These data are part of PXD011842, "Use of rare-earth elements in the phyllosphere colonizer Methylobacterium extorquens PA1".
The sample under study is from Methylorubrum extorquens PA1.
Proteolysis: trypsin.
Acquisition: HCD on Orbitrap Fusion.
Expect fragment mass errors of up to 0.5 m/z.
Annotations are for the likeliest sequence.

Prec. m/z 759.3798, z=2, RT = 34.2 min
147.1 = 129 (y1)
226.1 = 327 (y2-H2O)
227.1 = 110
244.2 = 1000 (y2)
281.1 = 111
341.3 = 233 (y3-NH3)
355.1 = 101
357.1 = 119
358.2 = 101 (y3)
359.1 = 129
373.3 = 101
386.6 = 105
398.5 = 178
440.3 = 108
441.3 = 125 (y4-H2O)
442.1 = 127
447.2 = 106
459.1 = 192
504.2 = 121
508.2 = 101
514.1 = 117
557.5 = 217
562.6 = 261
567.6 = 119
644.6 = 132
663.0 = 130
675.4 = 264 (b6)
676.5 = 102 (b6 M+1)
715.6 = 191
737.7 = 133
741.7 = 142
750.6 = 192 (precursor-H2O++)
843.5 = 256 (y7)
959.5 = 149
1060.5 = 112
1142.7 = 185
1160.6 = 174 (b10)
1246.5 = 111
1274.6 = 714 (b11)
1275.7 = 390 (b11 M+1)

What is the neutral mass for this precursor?
The neutral mass is 1516.745 Da, from (m/z − 1.00728) × 2.

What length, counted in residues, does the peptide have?
The peptide is 13 residues long.

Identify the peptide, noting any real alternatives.
SASC[+57.0215]RIPWTTNPK (prob. 99%)

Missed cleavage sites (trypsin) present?
missed=1; after R5.

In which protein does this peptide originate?
Glutamine synthetase (glnA, A0A1S1P5A7), residues 341 to 353.

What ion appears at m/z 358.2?
You are looking at y3 at m/z 358.2, which corresponds to the last 3 residues (NPK), charge 1+.